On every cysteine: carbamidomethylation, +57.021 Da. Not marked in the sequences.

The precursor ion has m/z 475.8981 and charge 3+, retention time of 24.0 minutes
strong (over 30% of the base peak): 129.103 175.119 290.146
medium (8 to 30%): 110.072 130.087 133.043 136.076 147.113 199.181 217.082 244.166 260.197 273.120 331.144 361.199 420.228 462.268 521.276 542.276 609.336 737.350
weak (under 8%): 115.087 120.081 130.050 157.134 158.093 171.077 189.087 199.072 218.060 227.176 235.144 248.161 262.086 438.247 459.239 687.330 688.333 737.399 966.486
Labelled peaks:
- 147.113: y(1)
- 260.197: y(2)
- 420.228: y(3)
- 521.276: y(4)
- 737.350: y(6)
- 459.239: b(4)
- 129.103: y(1)-18
- 130.087: y(1)-17
- 542.276: b(5)-18
- 133.043: imm C(cam)
Peptide: KCGLTESETCLK
Reliability: very high, 99%
Theoretical neutral mass: 1424.6640 Da
Mass error: +6.0 ppm
Observed mass: 1424.672 Da
Residues whose order the peaks leave open: K1-L4, T5-E6, S7-E8

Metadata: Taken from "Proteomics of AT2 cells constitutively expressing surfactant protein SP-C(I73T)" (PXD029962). Species of origin: Mus musculus. Sample conditions: strain: C57BL/6J; material: isolated lung alveolar type 2 cells; genotype: wild type (WT/CreERT). Proteolytic enzyme: trypsin. Spectra were recorded on Q Exactive HF using HCD fragmentation.